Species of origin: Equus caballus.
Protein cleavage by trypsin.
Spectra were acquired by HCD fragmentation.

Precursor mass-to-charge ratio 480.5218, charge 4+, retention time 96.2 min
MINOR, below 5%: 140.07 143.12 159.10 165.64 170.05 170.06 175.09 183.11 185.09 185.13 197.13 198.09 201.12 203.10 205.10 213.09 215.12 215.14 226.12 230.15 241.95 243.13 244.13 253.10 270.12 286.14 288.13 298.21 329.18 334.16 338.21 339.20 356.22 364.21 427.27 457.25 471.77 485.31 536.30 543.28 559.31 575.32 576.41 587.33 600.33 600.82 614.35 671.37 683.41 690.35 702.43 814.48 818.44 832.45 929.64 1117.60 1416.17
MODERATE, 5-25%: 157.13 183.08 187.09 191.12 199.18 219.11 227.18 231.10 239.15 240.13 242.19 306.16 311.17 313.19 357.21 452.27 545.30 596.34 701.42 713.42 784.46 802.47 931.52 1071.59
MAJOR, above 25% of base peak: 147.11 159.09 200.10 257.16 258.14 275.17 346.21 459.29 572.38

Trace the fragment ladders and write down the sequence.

Neutral precursor mass: 1918.058 Da, from m/z 480.5218 at charge 4+.

In the y series, reading runs from the C-terminus and begins at water plus a proton (19.018):
y1 147.11: +128.09 = K
y2 275.17: +128.06 = Q
y3 346.21: +71.04 = A
y4 459.29: +113.08 = L/I
y5 572.38: +113.09 = L/I
y6 701.42: +129.04 = E
y7 802.47: +101.05 = T
Gap from the last y ion to MH+: 1116.60 = a gap (residues unknown)

We read the b series from the N-terminus, starting from a proton (1.007):
b2 242.19: +241.18 = a gap that may be K + L/I (this step gives no order)
b3 357.21: +115.02 = D
b4 485.31: +128.10 = K
b5 614.35: +129.04 = E
b6 713.42: +99.07 = V
b7 784.46: +71.04 = A
b8 931.52: +147.06 = F
b9 1117.60: +186.08 = W

Partial sequence: [241.18]DKEVAFWTELLAQK. I and L are not distinguished.

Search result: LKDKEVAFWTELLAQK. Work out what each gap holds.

Gap 241.18 -> LK (241.179)
Whole peptide: calculated 1918.056 Da, measured 1918.058.

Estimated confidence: confident
Fragment matches:
mz,ion
147.11,y1
275.17,y2
346.21,y3
459.29,y4
230.15,y4++
572.38,y5
701.42,y6
802.47,y7
242.19,b2
357.21,b3
485.31,b4
614.35,b5
713.42,b6
784.46,b7
931.52,b8
1117.60,b9
559.31,b9++
257.16,y2-H2O
258.14,y2-NH3
329.18,y3-NH3
683.41,y6-H2O
339.20,b3-H2O
596.34,b5-H2O
600.82,b10-H2O++
157.13,int(LA-CO)
185.13,int(LA)
191.12,int(AF-CO)
199.18,int(LL-CO)
200.10,int(AQ)
203.10,int(TE-CO)
213.09,int(TE-H2O)
215.14,int(EL-CO)
219.11,int(AF)
227.18,int(LL)
231.10,int(TE)
243.13,int(EL)
244.13,int(KD)
270.12,int(WT-H2O)
288.13,int(WT)
298.21,int(LLA)
306.16,int(FW-CO)
313.19,int(LAQ)
334.16,int(FW)
338.21,int(ELL-H2O)
356.22,int(ELL)
159.09,immonium W